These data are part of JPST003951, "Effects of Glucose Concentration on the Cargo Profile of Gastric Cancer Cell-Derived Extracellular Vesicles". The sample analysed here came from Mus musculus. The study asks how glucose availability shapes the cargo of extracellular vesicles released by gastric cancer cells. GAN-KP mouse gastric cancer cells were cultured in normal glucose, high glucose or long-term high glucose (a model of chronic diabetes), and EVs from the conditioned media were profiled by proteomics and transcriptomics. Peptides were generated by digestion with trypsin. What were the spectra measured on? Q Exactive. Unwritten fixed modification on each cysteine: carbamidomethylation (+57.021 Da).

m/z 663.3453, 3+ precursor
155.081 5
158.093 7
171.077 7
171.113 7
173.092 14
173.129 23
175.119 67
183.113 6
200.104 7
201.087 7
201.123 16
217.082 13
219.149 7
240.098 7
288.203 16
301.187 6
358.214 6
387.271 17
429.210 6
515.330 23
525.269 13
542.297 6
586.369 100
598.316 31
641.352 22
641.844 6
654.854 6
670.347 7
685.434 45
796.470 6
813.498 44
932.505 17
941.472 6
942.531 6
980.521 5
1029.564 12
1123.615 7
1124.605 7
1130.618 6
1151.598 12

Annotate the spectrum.
175.119,y1
288.203,y2
387.271,y3
515.330,y4
586.369,y5
685.434,y6
813.498,y7
942.531,y8
1029.564,y9
1130.618,y10
171.113,b2
542.297,b6
670.347,b7
158.093,y1-NH3
796.470,y7-NH3
525.269,b6-NH3
200.104,internal AQ
217.082,internal SE

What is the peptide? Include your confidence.
IGGTNVQGMTSEQVAQVLR (very high)

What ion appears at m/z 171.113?
What appears at m/z 171.113 is b2, namely the first 2 residues (IG), charge 1+.

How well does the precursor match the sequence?
With a calculated m/z of 663.3458, the error comes to -0.8 ppm.

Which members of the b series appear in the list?
b2, b6 and b7.

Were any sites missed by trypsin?
The peptide contains none.